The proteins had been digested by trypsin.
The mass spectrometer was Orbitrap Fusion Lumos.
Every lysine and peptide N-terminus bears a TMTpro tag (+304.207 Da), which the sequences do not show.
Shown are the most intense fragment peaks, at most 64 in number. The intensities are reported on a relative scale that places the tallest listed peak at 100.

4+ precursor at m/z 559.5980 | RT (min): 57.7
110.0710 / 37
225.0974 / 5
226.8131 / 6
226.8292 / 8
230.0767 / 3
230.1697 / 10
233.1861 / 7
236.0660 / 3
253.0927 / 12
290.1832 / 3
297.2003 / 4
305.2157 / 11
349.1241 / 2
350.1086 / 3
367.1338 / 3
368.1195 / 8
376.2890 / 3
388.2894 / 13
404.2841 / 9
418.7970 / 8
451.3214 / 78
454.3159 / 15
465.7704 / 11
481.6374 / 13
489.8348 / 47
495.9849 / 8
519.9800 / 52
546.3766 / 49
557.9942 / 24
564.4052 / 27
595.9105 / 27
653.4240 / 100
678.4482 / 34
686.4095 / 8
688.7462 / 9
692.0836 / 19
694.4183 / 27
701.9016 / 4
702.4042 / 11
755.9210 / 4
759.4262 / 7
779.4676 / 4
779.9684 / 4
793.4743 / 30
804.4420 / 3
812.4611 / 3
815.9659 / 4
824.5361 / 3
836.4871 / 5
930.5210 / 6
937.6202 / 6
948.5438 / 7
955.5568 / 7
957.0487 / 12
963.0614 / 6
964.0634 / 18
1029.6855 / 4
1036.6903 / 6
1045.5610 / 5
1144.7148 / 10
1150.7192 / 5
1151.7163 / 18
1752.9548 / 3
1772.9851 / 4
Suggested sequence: VKAALVDHDNIK
Confidence in the match: 99%
Mods: only the fixed ones | Theoretical neutral mass: 2234.3568 Da | Share of listed intensity explained: 69% | Cleavages seen: 11 of 11 | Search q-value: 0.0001
Labelled peaks:
110.0710 / 37 (imm(H))
225.0974 / 5 (internal DH-CO)
226.8131 / 6 (?)
226.8292 / 8 (?)
230.0767 / 3 (internal DN)
230.1697 / 10 (?)
233.1861 / 7 (?)
236.0660 / 3 (?)
253.0927 / 12 (internal DH)
290.1832 / 3 (?)
297.2003 / 4 (?)
305.2157 / 11 (cleaved tag)
349.1241 / 2 (?)
350.1086 / 3 (?)
367.1338 / 3 (internal HDN)
368.1195 / 8 (internal DHD)
376.2890 / 3 (a1)
388.2894 / 13 (?)
404.2841 / 9 (b1)
418.7970 / 8 (b2^2)
451.3214 / 78 (y1)
454.3159 / 15 (b3^2)
465.7704 / 11 (y5^2)
481.6374 / 13 (b8^3)
489.8348 / 47 (b4^2)
495.9849 / 8 (?)
519.9800 / 52 (b9^3)
546.3766 / 49 (b5^2)
557.9942 / 24 (b10^3)
564.4052 / 27 (y2)
595.9105 / 27 (b6^2)
653.4240 / 100 (b7^2)
678.4482 / 34 (y3)
686.4095 / 8 (?)
688.7462 / 9 (?)
692.0836 / 19 (?)
694.4183 / 27 (?)
701.9016 / 4 (?)
702.4042 / 11 (?)
755.9210 / 4 (?)
759.4262 / 7 (?)
779.4676 / 4 (b9^2)
779.9684 / 4 (b9^2 13C)
793.4743 / 30 (y4)
804.4420 / 3 (?)
812.4611 / 3 (?)
815.9659 / 4 (?)
824.5361 / 3 (?)
836.4871 / 5 (b10^2)
930.5210 / 6 (?)
937.6202 / 6 (?)
948.5438 / 7 (?)
955.5568 / 7 (?)
957.0487 / 12 (?)
963.0614 / 6 (?)
964.0634 / 18 (?)
1029.6855 / 4 (?)
1036.6903 / 6 (?)
1045.5610 / 5 (y6)
1144.7148 / 10 (?)
1150.7192 / 5 (?)
1151.7163 / 18 (?)
1752.9548 / 3 (?)
1772.9851 / 4 (?)